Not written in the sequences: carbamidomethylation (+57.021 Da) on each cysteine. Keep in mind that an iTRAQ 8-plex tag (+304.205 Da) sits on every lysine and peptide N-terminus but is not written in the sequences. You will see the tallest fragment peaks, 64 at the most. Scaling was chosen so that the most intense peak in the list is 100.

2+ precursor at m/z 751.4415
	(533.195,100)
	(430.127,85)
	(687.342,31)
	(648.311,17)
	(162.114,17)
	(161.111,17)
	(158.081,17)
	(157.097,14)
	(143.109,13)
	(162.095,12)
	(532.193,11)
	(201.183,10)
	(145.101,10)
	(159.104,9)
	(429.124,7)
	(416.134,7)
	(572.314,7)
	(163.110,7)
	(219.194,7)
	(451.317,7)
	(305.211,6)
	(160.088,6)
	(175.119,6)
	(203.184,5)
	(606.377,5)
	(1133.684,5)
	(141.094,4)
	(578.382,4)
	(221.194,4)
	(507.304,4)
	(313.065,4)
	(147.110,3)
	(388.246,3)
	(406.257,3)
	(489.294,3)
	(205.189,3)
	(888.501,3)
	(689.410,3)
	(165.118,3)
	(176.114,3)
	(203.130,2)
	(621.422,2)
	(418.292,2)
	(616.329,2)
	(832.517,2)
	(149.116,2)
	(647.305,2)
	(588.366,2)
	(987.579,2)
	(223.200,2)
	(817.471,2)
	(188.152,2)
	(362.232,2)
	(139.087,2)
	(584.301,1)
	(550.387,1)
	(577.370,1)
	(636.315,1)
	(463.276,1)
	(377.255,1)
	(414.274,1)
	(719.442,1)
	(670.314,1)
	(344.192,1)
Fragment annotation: 305.211 is tag ion, 406.257 is b1, 451.317 is y1, 489.294 is b2-H2O, 507.304 is b2, 550.387 is y2, 578.382 is a3, 588.366 is b3-H2O, 606.377 is b3, 621.422 is y3, 689.410 is b4-CH4SO, 719.442 is p-CH4SO 2+, 817.471 is b5-CH4SO, 832.517 is y5-CH4SO, 888.501 is b6-CH4SO, 987.579 is b7-CH4SO
Suggested sequence: TTVM[Oxidation]QAVK
Reliability: 90%
Calculated mass: 1500.8795 Da
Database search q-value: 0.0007
Measured neutral mass: 1500.868 Da
Stretches of unproven order: M4-Q5

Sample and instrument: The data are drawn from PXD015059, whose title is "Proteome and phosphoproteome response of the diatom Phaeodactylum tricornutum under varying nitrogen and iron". The biological source of the sample is Phaeodactylum tricornutum. Conditions of this sample: material: cells. Digest: trypsin. For these measurements the instrument was LTQ Orbitrap Velos.